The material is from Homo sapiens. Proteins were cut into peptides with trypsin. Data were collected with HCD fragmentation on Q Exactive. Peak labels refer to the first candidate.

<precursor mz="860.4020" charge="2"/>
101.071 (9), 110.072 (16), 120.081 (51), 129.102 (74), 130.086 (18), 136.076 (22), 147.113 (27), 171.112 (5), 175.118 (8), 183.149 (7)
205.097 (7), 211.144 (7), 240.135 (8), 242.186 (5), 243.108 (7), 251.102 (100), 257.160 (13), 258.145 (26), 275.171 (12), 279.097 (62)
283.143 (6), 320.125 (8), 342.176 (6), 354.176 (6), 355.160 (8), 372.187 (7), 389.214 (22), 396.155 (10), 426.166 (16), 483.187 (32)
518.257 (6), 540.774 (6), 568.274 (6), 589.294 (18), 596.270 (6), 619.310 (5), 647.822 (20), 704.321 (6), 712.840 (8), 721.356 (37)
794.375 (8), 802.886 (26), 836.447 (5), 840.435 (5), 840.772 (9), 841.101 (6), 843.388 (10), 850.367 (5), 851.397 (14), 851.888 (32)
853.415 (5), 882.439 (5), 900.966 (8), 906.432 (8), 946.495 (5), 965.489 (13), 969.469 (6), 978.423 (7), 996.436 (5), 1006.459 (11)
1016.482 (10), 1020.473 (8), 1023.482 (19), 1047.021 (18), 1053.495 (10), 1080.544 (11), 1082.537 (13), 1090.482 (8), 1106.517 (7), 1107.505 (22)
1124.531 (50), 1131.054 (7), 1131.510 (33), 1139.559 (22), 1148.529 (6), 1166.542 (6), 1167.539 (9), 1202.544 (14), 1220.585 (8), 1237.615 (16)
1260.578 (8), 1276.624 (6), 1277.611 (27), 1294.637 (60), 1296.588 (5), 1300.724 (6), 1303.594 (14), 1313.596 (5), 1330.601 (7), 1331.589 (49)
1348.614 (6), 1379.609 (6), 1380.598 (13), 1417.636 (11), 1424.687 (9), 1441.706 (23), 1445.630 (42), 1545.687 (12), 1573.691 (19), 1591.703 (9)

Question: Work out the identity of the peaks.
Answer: y1 +K (147.113), y2 +Q (275.171), y3 +N (389.214), y4 +E (518.257), y5 +A (589.294), y6 +D (704.321), y8 +YR (1023.482), y9 +T (1124.531), y10 +L (1237.615), y10^2 (619.310), y11 +G (1294.637), y11^2 (647.822), y12 +F (1441.706), y12^2 (721.356), y13^2 +Y (802.886), b2 +DY (279.097), b3 +F (426.166), b4 +G (483.187), b5 +L (596.270), b8 +TYR (1016.482), b9 +D (1131.510), b10 +A (1202.544), b11 +E (1331.589), b12 +N (1445.630), b13 +Q (1573.691), y1-18 (129.102), y1-17 (130.086), y2-18 (257.160), y2-17 (258.145), y3-17 (372.187), y7-17 (843.388), y8-17 (1006.459), y9-18 (1106.517), y9-17 (1107.505), y10-17 (1220.585), y11-18 (1276.624), y11-17 (1277.611), y12-17 (1424.687), y12-17^2 (712.840), y13-17^2 (794.375), a2 (251.102), a5 (568.274), a11 (1303.594), a12 (1417.636), a13 (1545.687), parent-18^2 (851.397), parent-17^2 (851.888), int GL (171.112), int FG (205.097), int NQ (243.108), Q immonium (101.071), F immonium (120.081), Y immonium (136.076)

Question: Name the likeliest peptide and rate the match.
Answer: DYFGLTYRDAENQK (99%)

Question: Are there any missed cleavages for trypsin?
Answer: The sequence shows 1: after R8.